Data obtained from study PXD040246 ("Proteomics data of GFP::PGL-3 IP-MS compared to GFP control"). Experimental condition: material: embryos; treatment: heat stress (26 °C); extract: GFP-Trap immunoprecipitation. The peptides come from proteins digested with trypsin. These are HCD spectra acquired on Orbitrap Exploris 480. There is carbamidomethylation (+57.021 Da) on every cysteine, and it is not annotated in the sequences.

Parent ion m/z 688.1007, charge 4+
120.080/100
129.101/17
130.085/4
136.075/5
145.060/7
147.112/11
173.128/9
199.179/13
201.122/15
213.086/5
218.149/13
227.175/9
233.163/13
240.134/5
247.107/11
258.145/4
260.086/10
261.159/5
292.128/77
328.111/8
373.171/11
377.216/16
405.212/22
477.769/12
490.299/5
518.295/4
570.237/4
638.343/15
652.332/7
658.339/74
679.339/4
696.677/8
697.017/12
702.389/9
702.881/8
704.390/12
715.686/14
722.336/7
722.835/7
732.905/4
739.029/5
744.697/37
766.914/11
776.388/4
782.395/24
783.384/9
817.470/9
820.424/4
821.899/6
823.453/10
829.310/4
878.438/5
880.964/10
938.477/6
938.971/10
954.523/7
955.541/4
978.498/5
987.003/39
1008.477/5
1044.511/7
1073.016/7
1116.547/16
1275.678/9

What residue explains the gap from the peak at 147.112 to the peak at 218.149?
The gap comes to 71.037. The residue that fits is alanine (A), residue mass 71.037.

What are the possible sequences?
SGFILSGDPDDIEKPSHHLTNSAIAK
Est. probability: 0.99

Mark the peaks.
147.112	y1 +K
218.149	y2 +A
704.390	y7
817.470	y8 +L
954.523	y9 +H
477.769	y9 2+
1275.678	y12 +PSH
638.343	y12 2+
702.389	y13 2+ +K
766.914	y14 2+ +E
823.453	y15 2+ +I
880.964	y16 2+ +D
938.477	y17 2+ +D
987.003	y18 2+ +P
658.339	y18 3+
1044.511	y19 2+ +D
696.677	y19 3+
1073.016	y20 2+ +G
715.686	y20 3+
1116.547	y21 2+ +S
744.697	y21 3+
782.395	y22 3+ +L
145.060	b2 +SG
292.128	b3 +F
405.212	b4 +I
518.295	b5 +L
129.101	y1-H2O
130.085	y1-NH3
201.122	y2-NH3
978.498	y18-NH3 2+
377.216	a4
490.299	a5
199.179	int. IL-CO
213.086	int. DP
227.175	int. IL
233.163	int. FI-CO
240.134	int. EK-H2O
258.145	int. EK
260.086	int. SGD
261.159	int. FI
328.111	int. DPD
373.171	int. LSGD
570.237	int. PDDIE
120.080	imm F
697.017	y19 3+ 13C
938.971	y17 2+ 13C

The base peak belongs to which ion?
Identity of m/z 120.080: imm F - the immonium ion of phenylalanine.

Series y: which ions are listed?
y1, y2, y7, y8, y9, y12, y13, y14, y15, y16, y17, y18, y19, y20, y21 and y22.

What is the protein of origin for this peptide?
DNA polymerase alpha subunit B (div-1, Q21625), residues 101 to 126.